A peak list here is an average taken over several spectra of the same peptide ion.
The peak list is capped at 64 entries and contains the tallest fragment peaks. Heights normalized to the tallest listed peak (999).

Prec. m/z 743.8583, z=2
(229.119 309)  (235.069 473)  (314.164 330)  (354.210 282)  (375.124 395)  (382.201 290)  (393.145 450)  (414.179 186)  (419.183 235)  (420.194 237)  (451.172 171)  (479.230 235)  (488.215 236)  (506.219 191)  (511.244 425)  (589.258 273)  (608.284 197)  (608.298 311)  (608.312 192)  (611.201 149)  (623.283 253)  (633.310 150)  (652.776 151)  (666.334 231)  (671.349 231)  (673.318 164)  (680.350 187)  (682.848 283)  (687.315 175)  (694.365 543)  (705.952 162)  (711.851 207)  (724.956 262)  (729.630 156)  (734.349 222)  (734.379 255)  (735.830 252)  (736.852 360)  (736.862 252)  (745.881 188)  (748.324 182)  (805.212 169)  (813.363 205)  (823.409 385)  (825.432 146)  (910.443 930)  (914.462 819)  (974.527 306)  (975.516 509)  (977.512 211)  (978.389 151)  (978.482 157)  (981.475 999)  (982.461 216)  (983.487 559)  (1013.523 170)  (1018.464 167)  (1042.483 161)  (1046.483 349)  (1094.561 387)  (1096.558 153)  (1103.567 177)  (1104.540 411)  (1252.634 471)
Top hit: SM[Oxidation]SALASESDVFVK
Chance of being right: 90%
Mods: oxidation on M2
Formula: C63H103N15O24S
Explained intensity: 30%
Residues whose order the peaks leave open: S1-M2, S3-A4, S9-K14
Annotation: 235.069 (b(2)), 375.124 (b(4)-H2O), 393.145 (b(4)), 488.215 (b(5)-H2O), 506.219 (b(5)), 694.365 (y(6)), 711.851 (precursor-CH4SO++), 823.409 (y(7)), 910.443 (y(8)), 981.475 (y(9)), 1094.561 (y(10)), 1252.634 (y(12))

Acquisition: Biological source: Zea mays. Acquired with CID fragmentation.